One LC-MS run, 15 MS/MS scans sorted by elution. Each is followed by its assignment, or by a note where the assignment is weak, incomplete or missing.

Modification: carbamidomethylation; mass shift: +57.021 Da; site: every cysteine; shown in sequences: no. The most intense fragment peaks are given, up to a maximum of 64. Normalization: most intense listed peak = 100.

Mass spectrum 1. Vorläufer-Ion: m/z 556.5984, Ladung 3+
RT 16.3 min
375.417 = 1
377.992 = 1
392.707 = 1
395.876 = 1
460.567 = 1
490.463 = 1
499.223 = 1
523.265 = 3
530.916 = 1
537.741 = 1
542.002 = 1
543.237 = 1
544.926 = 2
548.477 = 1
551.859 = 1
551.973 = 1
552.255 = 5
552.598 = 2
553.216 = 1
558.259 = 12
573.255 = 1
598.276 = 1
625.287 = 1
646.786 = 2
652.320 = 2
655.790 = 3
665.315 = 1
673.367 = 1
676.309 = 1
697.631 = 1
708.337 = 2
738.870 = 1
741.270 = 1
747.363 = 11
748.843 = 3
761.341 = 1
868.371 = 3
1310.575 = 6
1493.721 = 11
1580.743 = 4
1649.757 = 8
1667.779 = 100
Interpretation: no peptide assigned
Neutral mass: 1666.773 Da

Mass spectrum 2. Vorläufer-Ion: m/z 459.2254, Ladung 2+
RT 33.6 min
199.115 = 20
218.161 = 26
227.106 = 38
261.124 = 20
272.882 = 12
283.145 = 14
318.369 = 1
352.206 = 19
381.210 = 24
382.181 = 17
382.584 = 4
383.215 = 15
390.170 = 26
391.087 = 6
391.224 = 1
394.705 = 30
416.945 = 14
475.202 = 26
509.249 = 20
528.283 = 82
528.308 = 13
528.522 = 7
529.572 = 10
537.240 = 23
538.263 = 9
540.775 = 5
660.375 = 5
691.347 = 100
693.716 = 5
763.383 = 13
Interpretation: [Delta:H(2)C(2)]-EAYFYAK
Assignment confidence: 0.80
Other possibilities: none found
Neutral mass: 916.436 Da
Marked peaks: y3 at 381.210, y4 at 528.283, y5 at 691.347, b2 at 227.106, b3 at 390.170, b4 at 537.240, internal AYF at 382.181

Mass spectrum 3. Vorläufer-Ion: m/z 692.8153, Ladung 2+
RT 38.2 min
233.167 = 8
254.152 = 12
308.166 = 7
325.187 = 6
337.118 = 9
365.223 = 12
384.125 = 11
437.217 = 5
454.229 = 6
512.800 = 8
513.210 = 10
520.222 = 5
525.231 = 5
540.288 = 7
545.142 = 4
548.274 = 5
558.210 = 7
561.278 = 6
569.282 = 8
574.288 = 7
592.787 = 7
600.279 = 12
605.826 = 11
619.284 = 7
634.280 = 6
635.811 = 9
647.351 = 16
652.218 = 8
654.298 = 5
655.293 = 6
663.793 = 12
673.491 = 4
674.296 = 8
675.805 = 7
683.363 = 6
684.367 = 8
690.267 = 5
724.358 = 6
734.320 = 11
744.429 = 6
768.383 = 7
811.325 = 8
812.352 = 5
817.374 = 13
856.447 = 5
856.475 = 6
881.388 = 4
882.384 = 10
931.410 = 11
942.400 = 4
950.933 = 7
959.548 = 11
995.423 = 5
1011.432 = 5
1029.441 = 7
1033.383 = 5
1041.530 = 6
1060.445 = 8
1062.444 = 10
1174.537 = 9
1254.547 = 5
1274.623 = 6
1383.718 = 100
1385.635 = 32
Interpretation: [Delta:H(2)C(2)]-NALENYAYNMR
Assignment confidence: 0.30
Other possibilities: none found
Neutral mass: 1383.616 Da
Marked peaks: y5 at 654.298, y6 at 817.374, y7 at 931.410, y8 at 1060.445, b3 at 325.187, b4 at 454.229, b3-NH3 at 308.166, b9-NH3 at 1062.444

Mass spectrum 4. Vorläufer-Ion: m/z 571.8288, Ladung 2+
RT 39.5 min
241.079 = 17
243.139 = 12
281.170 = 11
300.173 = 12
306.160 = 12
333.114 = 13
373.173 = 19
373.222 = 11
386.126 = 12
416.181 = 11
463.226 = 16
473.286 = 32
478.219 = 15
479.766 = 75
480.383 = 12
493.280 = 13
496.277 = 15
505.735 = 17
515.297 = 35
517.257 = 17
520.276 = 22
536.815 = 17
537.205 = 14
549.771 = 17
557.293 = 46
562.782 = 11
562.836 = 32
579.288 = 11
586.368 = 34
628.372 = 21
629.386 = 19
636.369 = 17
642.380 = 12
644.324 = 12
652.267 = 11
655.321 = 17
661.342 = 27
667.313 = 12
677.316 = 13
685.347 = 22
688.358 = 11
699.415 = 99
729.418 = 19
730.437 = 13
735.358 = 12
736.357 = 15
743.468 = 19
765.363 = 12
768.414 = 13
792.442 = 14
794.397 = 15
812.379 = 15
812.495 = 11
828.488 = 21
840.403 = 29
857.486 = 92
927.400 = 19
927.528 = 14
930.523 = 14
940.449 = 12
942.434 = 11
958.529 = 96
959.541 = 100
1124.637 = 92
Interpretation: ALTN[Deamidated]GVLGIQR
Assignment confidence: 0.35
Other possibilities: none found
Neutral mass: 1141.643 Da
Marked peaks: y4 at 473.286, y5 at 586.368, y8 at 857.486, y9 at 958.529, y9++ at 479.766, b6 at 557.293, internal TN[Deamidated]GV at 373.173, y9 M+1 at 959.541

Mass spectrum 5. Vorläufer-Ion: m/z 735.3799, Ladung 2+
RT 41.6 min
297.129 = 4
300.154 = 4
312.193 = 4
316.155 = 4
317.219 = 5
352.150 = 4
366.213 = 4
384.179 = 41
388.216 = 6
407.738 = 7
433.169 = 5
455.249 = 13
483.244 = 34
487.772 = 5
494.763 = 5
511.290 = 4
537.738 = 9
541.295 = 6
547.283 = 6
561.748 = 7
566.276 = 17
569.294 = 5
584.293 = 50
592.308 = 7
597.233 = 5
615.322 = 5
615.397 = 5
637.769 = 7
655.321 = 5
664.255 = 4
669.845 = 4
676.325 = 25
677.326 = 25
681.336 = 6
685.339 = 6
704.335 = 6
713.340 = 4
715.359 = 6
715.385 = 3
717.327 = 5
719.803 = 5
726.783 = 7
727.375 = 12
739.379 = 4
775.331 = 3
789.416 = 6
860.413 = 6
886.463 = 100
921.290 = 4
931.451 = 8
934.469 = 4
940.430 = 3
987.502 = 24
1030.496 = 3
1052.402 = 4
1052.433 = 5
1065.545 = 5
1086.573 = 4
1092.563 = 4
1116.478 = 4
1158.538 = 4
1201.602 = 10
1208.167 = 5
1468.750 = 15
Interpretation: [Delta:H(2)C(2)]-IEDVTPIPTDSTR
Assignment confidence: 0.90
Other possibilities: none found
Precursor mass error: +2.9 ppm | Neutral mass: 1468.745 Da
Marked peaks: y6 at 676.325, y7 at 789.416, y8 at 886.463, y9 at 987.502, y10 at 1086.573, y11 at 1201.602, b3 at 384.179, b4 at 483.244, b5 at 584.293, b6 at 681.336, y11-H2O++ at 592.308, b5-H2O at 566.276, a4 at 455.249, internal TPI at 312.193

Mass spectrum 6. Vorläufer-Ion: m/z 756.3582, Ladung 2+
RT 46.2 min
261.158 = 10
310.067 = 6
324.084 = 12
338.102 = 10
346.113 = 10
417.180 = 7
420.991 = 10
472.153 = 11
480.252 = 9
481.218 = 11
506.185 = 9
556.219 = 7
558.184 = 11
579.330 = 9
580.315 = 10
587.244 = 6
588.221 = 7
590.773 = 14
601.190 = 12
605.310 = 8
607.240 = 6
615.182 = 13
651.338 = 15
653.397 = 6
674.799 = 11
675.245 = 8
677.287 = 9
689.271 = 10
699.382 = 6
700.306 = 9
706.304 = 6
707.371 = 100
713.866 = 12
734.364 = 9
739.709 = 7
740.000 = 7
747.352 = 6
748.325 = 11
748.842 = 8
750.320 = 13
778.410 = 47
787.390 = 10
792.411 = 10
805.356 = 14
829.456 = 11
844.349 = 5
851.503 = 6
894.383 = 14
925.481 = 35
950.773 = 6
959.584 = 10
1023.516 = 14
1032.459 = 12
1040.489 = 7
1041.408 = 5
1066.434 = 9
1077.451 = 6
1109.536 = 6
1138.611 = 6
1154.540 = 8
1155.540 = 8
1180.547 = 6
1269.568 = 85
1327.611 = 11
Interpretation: LEN[Deamidated]NDFAGAVFEGK
Assignment confidence: 0.50
Other possibilities: LENN[Deamidated]DFAGAVFEGK (0.45)
Neutral mass: 1510.702 Da
Marked peaks under the best match: y4 at 480.252, y7 at 707.371, y8 at 778.410, y9 at 925.481, y10 at 1040.489, y11 at 1154.540, y12 at 1269.568, b10 at 1032.459, b8-H2O at 844.349, precursor-H2O++ at 747.352, y11 M+1 at 1155.540

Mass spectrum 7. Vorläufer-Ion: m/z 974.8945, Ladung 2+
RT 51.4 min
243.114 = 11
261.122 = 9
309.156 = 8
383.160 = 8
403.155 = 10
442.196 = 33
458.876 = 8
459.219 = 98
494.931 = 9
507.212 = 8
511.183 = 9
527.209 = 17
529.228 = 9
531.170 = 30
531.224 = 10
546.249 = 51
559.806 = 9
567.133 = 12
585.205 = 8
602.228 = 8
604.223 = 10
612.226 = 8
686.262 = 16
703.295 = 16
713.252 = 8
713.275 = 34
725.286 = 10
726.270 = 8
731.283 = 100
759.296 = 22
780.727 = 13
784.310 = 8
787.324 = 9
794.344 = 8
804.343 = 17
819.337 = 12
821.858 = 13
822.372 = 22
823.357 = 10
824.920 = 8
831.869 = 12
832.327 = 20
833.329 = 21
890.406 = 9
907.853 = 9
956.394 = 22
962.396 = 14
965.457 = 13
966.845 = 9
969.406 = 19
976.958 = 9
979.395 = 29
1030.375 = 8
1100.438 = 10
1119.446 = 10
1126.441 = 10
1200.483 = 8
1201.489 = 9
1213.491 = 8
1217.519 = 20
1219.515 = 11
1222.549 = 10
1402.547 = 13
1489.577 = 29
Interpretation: ADDGGDTVTFM[Oxidation]FESPTQD
Assignment confidence: 0.90
Other possibilities: none found
Precursor mass error: +3.3 ppm | Protein: Proliferating cellular nuclear antigen 1 (PCNA, Q9M7Q7) | Position in protein: 92-109 | Neutral mass: 1947.774 Da
Marked peaks: y7 at 823.357, b6 at 531.170, b8 at 731.283, b9 at 832.327, b10 at 979.395, b11 at 1126.441, b13 at 1402.547, b14 at 1489.577, y4-H2O at 442.196, y5-H2O at 529.228, y9-NH3 at 1100.438, y10-H2O at 1200.483, y10-NH3 at 1201.489, b8-H2O at 713.275, internal M[Oxidation]FES at 511.183, b9 M+1 at 833.329

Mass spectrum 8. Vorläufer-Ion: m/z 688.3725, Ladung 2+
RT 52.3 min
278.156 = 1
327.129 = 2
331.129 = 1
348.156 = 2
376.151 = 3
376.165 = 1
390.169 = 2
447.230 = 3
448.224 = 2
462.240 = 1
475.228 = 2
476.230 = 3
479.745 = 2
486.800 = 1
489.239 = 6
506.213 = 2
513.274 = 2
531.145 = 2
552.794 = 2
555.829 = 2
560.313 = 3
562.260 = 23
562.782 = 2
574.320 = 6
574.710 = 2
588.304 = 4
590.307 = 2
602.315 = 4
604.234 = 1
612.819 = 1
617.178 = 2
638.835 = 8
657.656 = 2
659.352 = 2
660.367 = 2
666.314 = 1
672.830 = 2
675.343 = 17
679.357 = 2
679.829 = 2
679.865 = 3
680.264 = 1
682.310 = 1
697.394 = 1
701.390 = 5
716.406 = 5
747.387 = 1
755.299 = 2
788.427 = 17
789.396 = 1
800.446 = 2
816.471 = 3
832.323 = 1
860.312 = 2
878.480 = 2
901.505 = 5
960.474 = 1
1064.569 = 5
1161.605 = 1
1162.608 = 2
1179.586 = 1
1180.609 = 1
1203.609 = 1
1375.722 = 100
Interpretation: VPDYLLLTNN[Deamidated]GR
Assignment confidence: 0.70
Other possibilities: VPDYLLLTN[Deamidated]NGR (0.15)
Neutral mass: 1374.730 Da
Marked peaks under the best match: y5 at 562.260, y6 at 675.343, y7 at 788.427, y8 at 901.505, y9 at 1064.569, y10 at 1179.586, y10++ at 590.307, y11++ at 638.835, b4 at 475.228, b5 at 588.304, b6 at 701.390, y10-H2O at 1161.605, a5 at 560.313, precursor-H2O++ at 679.357, precursor at 1375.722, internal PDY at 376.151, internal PDYL at 489.239, y10-H2O M+1 at 1162.608

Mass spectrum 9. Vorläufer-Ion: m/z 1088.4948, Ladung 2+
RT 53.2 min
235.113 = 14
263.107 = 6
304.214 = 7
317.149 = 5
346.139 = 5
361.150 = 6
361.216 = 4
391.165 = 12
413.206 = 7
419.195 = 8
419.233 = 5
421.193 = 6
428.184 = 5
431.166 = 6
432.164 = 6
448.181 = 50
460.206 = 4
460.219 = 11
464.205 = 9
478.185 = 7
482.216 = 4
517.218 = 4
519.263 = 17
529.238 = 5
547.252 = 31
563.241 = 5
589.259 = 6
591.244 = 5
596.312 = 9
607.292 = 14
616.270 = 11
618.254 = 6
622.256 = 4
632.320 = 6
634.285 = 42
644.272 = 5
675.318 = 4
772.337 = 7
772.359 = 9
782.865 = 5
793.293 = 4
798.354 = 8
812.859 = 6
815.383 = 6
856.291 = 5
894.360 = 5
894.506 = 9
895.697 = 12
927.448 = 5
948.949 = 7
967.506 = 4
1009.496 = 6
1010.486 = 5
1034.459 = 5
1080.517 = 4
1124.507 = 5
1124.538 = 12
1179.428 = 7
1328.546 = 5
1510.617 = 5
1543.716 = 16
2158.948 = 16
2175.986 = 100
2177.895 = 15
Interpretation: DFQGVSPSSFDGN[Deamidated]GNYSIGVK
Assignment confidence: 0.65
Other possibilities: DFQGVSPSSFDGNGN[Deamidated]YSIGVK (0.15)
Protein: Large ribosomal subunit protein uL5c (RPL5, O04603) | Position in protein: 168-188 | Neutral mass: 2174.975 Da
Marked peaks under the best match: y10 at 1009.496, y11 at 1124.507, y16++ at 815.383, b2 at 263.107, b3 at 391.165, b4 at 448.181, b5 at 547.252, b6 at 634.285, b15 at 1510.617, y19-NH3++ at 948.949, b5-H2O at 529.238, b6-H2O at 616.270, b10-H2O at 1034.459, precursor at 2175.986, internal PSSF at 419.195, internal PSSFDG at 591.244

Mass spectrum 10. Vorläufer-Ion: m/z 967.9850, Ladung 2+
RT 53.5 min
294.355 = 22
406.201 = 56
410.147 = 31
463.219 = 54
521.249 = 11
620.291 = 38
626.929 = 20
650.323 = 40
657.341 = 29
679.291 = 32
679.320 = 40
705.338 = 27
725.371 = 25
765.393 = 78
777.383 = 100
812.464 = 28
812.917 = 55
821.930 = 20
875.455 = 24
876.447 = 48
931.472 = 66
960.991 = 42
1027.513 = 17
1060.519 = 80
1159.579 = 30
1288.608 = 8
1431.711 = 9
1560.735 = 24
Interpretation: YEIVN[Deamidated]GVVEVEGAAEEVK
Assignment confidence: 0.90
Other possibilities: none found
Precursor mass error: +1.8 ppm | Neutral mass: 1933.955 Da
Marked peaks: y9 at 931.472, y10 at 1060.519, y11 at 1159.579, y15++ at 765.393, y16++ at 821.930, b3 at 406.201, b5 at 620.291, b8 at 875.455, b14 at 1431.711, b15 at 1560.735, y16-H2O++ at 812.917

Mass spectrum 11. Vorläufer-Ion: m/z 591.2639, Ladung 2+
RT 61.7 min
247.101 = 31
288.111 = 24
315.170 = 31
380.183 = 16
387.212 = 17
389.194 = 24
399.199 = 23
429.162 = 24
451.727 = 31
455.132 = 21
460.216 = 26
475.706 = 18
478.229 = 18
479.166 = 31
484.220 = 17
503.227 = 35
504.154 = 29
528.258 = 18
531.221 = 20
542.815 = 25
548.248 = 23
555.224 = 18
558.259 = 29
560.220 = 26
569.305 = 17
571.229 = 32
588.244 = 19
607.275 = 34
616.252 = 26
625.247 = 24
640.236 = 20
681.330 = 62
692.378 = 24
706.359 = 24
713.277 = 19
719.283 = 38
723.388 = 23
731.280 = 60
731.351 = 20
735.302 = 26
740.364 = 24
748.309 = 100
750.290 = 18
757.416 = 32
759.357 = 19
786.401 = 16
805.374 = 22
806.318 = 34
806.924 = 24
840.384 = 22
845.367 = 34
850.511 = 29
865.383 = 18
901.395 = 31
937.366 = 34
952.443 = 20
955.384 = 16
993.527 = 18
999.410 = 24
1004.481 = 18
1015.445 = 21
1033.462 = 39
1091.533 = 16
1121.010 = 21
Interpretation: NLSMGMNLGNM
Assignment confidence: 0.55
Other possibilities: none found
Neutral mass: 1180.513 Da
Marked peaks: y5 at 548.248, b3 at 315.170, b5 at 503.227, b7 at 748.309, y5-NH3 at 531.221, y7-NH3 at 719.283, y9-NH3 at 937.366, b6-H2O at 616.252, b7-NH3 at 731.280, b9-NH3 at 901.395, b10-NH3 at 1015.445, internal NLGN at 399.199

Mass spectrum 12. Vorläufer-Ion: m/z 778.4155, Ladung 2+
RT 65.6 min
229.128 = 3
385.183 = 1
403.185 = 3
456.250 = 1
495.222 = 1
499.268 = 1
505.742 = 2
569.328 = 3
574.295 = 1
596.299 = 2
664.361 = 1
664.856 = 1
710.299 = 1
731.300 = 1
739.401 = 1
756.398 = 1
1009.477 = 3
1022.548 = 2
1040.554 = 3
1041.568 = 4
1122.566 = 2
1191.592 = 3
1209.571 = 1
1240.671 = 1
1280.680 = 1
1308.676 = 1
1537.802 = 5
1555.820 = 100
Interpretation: DLSSIGDTVVISVTK, carrying a sodium ion in place of a proton (+21.982 Da) at an undetermined site
Assignment confidence: 0.40
Other possibilities: none found
Neutral mass: 1554.816 Da
Marked peaks: y10 at 1040.554, y12 at 1240.671, y13++ at 664.361, b4 at 403.185, b7 at 710.299, b10 at 1009.477, b11 at 1122.566, b13 at 1308.676, y10-H2O at 1022.548, b12-H2O at 1191.592, a13 at 1280.680, precursor at 1555.820

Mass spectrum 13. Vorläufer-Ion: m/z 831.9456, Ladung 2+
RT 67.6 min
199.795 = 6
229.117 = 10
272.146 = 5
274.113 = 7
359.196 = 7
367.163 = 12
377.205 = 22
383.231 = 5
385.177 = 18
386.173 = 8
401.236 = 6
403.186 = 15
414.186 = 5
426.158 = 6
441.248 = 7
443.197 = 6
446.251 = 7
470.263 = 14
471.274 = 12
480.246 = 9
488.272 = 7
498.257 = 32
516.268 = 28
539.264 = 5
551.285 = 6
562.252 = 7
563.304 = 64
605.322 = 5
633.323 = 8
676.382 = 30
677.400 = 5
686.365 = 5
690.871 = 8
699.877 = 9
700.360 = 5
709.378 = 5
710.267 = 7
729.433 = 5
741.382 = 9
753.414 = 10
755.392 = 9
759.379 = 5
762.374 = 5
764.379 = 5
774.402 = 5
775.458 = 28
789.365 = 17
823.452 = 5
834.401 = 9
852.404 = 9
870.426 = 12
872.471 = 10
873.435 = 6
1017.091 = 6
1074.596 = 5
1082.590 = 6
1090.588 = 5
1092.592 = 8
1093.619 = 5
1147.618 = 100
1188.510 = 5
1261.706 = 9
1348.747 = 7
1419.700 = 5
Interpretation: DLSSIGDTVVISVTKE
Assignment confidence: 0.99
Other possibilities: none found
Precursor mass error: +2.6 ppm | Neutral mass: 1661.877 Da
Marked peaks: y3 at 377.205, y5 at 563.304, y6 at 676.382, y7 at 775.458, y10 at 1090.588, y11 at 1147.618, b2 at 229.117, b4 at 403.186, b5 at 516.268, b8 at 789.365, y3-H2O at 359.196, y14-NH3++ at 709.378, b4-H2O at 385.177, b5-H2O at 498.257, b9-H2O at 870.426, b11-H2O at 1082.590, a5 at 488.272

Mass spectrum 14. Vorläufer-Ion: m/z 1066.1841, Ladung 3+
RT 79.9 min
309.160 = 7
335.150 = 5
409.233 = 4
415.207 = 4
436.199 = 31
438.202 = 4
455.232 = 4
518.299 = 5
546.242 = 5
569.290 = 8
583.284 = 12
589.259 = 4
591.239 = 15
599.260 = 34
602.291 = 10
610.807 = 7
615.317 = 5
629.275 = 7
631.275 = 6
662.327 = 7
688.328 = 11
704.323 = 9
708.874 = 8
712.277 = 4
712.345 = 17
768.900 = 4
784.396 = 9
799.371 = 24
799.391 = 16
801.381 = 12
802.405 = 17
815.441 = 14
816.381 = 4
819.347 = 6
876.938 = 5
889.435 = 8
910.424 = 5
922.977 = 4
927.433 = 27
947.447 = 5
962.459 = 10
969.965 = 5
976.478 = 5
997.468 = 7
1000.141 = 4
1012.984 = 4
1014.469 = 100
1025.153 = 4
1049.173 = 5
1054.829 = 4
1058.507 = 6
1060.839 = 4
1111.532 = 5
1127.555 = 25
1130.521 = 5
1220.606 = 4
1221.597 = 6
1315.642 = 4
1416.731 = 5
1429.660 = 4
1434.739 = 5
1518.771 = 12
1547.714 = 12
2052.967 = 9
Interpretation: GAGPATFSISSMLTITESDW[Oxidation]LSQSLYTCR at M+1
Assignment confidence: 0.80
Other possibilities: GAGPATFSISSM[Oxidation]LTITESDWLSQSLYTCR at M+1 (0.10)
Neutral mass: 3195.530 Da (M+1 peak)
Marked peaks under the best match: y2 at 335.150, y3 at 436.199, y4 at 599.260, y5 at 712.345, y6 at 799.371, y7 at 927.433, y8 at 1014.469, y9 at 1127.555, b6 at 455.232, b7 at 602.291, b9 at 802.405, b10 at 889.435, b11 at 976.478, b13 at 1220.606, b15 at 1434.739, y7-NH3 at 910.424, b9-H2O at 784.396, b15-H2O at 1416.731

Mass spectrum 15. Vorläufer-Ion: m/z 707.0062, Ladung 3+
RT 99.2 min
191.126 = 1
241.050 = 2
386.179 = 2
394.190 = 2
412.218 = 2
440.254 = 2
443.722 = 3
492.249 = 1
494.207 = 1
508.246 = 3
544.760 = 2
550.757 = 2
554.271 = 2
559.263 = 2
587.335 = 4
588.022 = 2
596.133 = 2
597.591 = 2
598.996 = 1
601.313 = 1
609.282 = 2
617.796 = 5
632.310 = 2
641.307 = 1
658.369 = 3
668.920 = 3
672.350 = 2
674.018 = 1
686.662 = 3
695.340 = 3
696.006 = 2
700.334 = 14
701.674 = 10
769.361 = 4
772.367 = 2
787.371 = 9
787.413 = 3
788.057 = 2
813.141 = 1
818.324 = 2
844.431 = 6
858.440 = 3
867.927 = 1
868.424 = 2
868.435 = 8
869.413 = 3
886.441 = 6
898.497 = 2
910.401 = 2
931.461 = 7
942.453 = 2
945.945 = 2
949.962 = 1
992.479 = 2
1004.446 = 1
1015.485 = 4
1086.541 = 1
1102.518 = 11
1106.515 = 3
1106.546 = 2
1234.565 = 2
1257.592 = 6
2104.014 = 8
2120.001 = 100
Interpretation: EFYALYVQ[Deamidated]EGLDLSSNNR
Assignment confidence: 0.50
Other possibilities: EFYALYVQEGLDLSSNNR at M+1 (0.10)
Neutral mass: 2117.997 Da
Marked peaks under the best match: b6 at 787.371, b7 at 886.441, b8 at 1015.485, y3-NH3 at 386.179, y5-H2O at 559.263, y6-H2O at 672.350, y7-H2O++ at 394.190, b6-H2O at 769.361, b7-H2O at 868.424, a7 at 858.440

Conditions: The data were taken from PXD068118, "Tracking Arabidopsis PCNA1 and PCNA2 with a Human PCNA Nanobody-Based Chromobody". The specimen is from Arabidopsis thaliana. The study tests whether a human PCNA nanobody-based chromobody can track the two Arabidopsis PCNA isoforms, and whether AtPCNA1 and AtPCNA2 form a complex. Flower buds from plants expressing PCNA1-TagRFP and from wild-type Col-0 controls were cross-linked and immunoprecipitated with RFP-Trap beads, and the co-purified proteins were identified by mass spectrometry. Experimental condition: material: flower buds; genotype: pPCNA1-PCNA1-TagRFP expressing; treatment: pull-down with RFP-Trap; extract: formaldehyde cross-linked RFP-Trap immunoprecipitate. The protease here was trypsin. The mass spectrometer used for acquisition was timsTOF Pro 2.